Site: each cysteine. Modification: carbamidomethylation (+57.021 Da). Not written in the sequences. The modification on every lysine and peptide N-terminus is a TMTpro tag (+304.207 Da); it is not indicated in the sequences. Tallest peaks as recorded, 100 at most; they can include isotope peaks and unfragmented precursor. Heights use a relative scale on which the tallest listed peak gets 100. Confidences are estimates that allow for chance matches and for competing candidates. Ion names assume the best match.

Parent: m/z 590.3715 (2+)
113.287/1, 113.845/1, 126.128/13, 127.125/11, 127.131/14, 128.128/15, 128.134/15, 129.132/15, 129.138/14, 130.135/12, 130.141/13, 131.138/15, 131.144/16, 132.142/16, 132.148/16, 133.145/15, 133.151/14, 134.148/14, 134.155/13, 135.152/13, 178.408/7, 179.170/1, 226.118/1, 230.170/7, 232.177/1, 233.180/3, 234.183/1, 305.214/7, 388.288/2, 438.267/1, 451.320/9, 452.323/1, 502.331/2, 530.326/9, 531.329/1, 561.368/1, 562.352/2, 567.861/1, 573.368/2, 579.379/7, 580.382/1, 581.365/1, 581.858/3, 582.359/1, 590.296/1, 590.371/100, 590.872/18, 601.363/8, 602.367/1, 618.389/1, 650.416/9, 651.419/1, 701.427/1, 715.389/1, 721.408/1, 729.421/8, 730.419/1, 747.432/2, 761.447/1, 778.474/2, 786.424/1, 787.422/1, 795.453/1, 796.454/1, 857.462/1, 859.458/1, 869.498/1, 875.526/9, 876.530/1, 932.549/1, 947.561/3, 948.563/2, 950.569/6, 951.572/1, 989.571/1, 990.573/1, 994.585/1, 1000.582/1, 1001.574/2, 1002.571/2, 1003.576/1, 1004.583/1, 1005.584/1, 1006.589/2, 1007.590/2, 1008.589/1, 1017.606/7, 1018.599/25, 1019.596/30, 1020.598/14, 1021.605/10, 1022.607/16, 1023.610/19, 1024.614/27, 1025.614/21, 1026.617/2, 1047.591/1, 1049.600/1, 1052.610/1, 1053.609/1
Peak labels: 451.320 y1, 579.379 y3, 650.416 y4, 778.474 y6, 530.326 b3, 601.363 b4, 729.421 b6, 561.368 y3-H2O, 562.352 y3-NH3, 761.447 y6-NH3, 502.331 a3, 573.368 a4, 701.427 a6, 581.365 parent-H2O²⁺, 581.858 parent-NH3²⁺, 590.371 parent²⁺, 305.214 intact tag, 126.128 tag reporter, 127.125 tag reporter, 127.131 tag reporter, 128.128 tag reporter, 128.134 tag reporter, 129.132 tag reporter, 129.138 tag reporter, 130.135 tag reporter, 130.141 tag reporter, 131.138 tag reporter, 131.144 tag reporter, 132.142 tag reporter, 132.148 tag reporter, 133.145 tag reporter, 133.151 tag reporter, 134.148 tag reporter, 134.155 tag reporter, 135.152 tag reporter, 452.323 y1+i, 531.329 b3+i, 580.382 y3+i, 582.359 parent-NH3²⁺+i, 590.872 parent²⁺+i, 602.367 b4+i, 651.419 y4+i, 730.419 b6+i
Best hit: PAGAGAK, toss-up, 50% / APGAGAK, long shot, 20%
Two adjacent residues could be the other way round.

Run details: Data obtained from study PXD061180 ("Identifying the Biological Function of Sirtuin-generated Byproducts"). Species of origin: Homo sapiens. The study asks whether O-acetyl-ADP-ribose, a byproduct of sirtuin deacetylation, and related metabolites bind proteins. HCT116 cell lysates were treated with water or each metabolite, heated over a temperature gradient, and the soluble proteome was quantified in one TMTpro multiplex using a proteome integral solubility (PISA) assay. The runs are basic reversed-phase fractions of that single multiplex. Sample details: strain: HCT116; material: cell lysate; extract: soluble fraction after 48-58 °C heat gradient; multiplexed treatments: water control, O-acetyl-ADP-ribose, ADP-ribose, nicotinamide, NAD, AMP (1 mM each). Proteolysis: trypsin. Fragmentation was carried out by HCD, with Orbitrap Fusion Lumos as the instrument.